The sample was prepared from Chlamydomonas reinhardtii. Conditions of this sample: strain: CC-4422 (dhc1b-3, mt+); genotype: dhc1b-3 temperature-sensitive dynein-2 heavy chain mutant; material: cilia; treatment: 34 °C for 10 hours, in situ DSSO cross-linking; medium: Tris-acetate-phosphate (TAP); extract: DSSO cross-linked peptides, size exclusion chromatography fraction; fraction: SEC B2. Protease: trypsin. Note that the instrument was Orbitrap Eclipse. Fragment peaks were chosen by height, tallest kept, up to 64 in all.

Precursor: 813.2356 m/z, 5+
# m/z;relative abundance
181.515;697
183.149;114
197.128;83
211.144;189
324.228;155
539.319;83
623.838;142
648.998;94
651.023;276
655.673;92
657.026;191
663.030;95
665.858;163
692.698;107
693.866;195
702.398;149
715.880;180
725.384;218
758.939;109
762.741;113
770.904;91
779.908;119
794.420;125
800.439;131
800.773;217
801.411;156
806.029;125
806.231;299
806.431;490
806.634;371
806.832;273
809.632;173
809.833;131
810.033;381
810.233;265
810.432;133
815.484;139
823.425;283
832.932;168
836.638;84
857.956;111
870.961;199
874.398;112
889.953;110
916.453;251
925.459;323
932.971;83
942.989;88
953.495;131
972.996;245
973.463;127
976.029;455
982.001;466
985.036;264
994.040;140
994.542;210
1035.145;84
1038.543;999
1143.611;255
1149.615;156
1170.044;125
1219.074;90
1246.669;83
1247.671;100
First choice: GLDMKDVDVPVIGGHAGSTILPLLSQTTPPVTFTEAEKK, good, 90%
Mods: none | Error: +0.5 ppm | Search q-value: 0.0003 | Protein: malate dehydrogenase (MDH2, P93106) | Neutral mass: 4061.142 Da | Order not shown by the fragments: G1-D8, P10-T19, P22-L23, S25-T28, P30-V31, T32-K39
Peak identities: y8 at 953.495, y10 at 1149.615, y11 at 1246.669, y11²⁺ at 623.838, y18²⁺ at 994.040, y18³⁺ at 663.030, b8 at 874.398, b9 at 973.463, b19²⁺ at 925.459, b20²⁺ at 982.001, b21²⁺ at 1038.543, b21³⁺ at 692.698, b23²⁺ at 1143.611, b23³⁺ at 762.741, b24³⁺ at 800.439, y13-H2O²⁺ at 715.880, y14-H2O²⁺ at 779.908, y15-H2O²⁺ at 823.425, y18-H2O²⁺ at 985.036, b19-H2O²⁺ at 916.453, b20-H2O²⁺ at 972.996, prec-H2O⁵⁺ at 809.632, prec-NH3⁵⁺ at 809.833, int. LP-CO at 183.149, int. VP at 197.128, int. LP at 211.144, int. ILP at 324.228, int. PLLSQ at 539.319, b24³⁺ 13C at 800.773, prec-NH3⁵⁺ 13C at 810.033, prec-NH3⁵⁺ 13C2 at 810.233, prec-NH3⁵⁺ 13C3 at 810.432, y18²⁺ 13C at 994.542, y11 13C at 1247.671